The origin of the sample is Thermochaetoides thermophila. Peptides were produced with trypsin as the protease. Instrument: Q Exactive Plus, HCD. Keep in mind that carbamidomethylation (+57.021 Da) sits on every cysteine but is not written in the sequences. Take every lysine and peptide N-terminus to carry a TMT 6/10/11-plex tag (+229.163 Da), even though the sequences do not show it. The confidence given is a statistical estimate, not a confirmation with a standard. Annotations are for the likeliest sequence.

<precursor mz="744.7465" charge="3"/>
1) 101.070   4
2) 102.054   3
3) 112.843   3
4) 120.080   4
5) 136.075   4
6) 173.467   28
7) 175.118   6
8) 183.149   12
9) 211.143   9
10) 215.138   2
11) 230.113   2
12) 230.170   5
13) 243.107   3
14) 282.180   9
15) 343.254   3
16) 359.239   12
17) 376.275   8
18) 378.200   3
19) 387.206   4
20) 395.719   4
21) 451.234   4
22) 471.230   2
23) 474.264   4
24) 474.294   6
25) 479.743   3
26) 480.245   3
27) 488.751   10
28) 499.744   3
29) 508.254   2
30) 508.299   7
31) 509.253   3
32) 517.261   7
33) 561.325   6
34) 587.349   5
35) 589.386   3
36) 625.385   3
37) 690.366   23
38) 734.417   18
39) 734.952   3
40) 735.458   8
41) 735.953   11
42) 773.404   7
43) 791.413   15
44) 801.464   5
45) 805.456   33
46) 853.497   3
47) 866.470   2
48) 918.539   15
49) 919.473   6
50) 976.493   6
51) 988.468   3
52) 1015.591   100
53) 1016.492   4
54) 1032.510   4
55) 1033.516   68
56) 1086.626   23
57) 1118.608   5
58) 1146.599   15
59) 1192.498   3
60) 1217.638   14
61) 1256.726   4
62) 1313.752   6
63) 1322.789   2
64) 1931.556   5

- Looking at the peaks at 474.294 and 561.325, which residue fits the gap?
  For a gap of 87.031, the match is serine (S), with residue mass 87.032.

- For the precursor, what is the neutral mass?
  Evaluating 3 × (m/z − 1.00728) gives 2231.218 Da.

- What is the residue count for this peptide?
  Residue count: 19.

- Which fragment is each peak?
  101.070 (Imm-Q); 102.054 (Imm-E); 120.080 (Imm-F); 175.118 (y1); 183.149 (int PL-28); 211.143 (int PL); 230.113 (int TQ); 230.170 (tag ion); 243.107 (int QGG); 282.180 (int LAP); 343.254 (b1); 359.239 (y3); 474.264 (y4); 474.294 (b2); 508.299 (y9^2+); 561.325 (b3); 587.349 (y5); 690.366 (b4); 734.417 (y6); 773.404 (b5-18); 791.413 (b5); 805.456 (y7); 918.539 (y8); 919.473 (b6); 976.493 (b7); 1015.591 (y9); 1016.492 (b8-17); 1033.516 (b8); 1086.626 (y10); 1118.608 (a9); 1146.599 (b9); 1217.638 (b10); 1256.726 (y12); 1313.752 (y13)

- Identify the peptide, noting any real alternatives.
  1) LMSETQGGLAPLAFLN[Deamidated]ALR - 99%

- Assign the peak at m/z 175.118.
  You are looking at y1 at m/z 175.118, which corresponds to the last residue (R), charge 1+.

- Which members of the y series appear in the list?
  y1, y3, y4, y5, y6, y7, y8, y9, y10, y12 and y13.

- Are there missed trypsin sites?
  There are none.